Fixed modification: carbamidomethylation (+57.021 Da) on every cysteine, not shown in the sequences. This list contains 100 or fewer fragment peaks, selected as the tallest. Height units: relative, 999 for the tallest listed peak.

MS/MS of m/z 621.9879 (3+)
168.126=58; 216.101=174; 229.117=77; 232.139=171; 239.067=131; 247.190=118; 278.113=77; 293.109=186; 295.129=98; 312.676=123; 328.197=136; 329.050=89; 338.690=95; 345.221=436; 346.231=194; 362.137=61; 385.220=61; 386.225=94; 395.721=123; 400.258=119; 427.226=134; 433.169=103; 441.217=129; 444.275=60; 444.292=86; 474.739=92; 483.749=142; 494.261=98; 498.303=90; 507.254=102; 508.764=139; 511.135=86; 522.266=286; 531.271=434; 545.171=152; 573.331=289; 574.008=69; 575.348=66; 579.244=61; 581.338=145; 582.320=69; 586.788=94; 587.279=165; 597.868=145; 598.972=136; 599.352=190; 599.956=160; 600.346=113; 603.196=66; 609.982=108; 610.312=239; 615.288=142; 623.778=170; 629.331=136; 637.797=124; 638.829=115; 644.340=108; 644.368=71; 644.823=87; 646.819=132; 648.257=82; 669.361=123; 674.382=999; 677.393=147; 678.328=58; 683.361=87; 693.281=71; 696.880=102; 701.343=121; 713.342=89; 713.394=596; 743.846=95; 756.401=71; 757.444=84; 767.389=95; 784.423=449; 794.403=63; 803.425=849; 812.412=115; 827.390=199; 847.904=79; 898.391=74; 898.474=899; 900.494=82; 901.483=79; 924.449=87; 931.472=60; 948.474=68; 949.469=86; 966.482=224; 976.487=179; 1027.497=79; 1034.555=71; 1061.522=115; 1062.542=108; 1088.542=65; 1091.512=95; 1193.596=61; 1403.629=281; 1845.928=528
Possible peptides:
1) RLDITNANYQ(deam)TEVLGR [near certain, 99%]
Mods: deamidation on Q10
Monoisotopic mass: 1862.9486 Da
Precursor error: -3.6 ppm
Neutral mass: 1862.942 Da
Fragment ions: internal-LD at 229.117, y2 at 232.139, internal-NY at 278.113, y3-NH3 at 328.197, y3 at 345.221, b3 at 385.220, y4 at 444.292, y8-H2O^2 at 474.739, y8^2 at 483.749, b4 at 498.303, b9-H2O^2 at 522.266, b9^2 at 531.271, y5 at 573.331, b5-H2O at 581.338, b5-NH3 at 582.320, b10-H2O^2 at 586.788, b10-NH3^2 at 587.279, b5 at 599.352, b11-NH3^2 at 637.797, y6 at 674.382, b6 at 713.394, b7 at 784.423, y7 at 803.425, b8 at 898.474, y8-H2O at 948.474, y8-NH3 at 949.469, y8 at 966.482, b9 at 1061.522, b12-NH3 at 1403.629

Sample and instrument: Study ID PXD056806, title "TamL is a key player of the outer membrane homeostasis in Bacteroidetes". Source species: Flavobacterium johnsoniae. Sample details: medium: CYE medium. Cleaved with trypsin. Instrument | timsTOF Pro.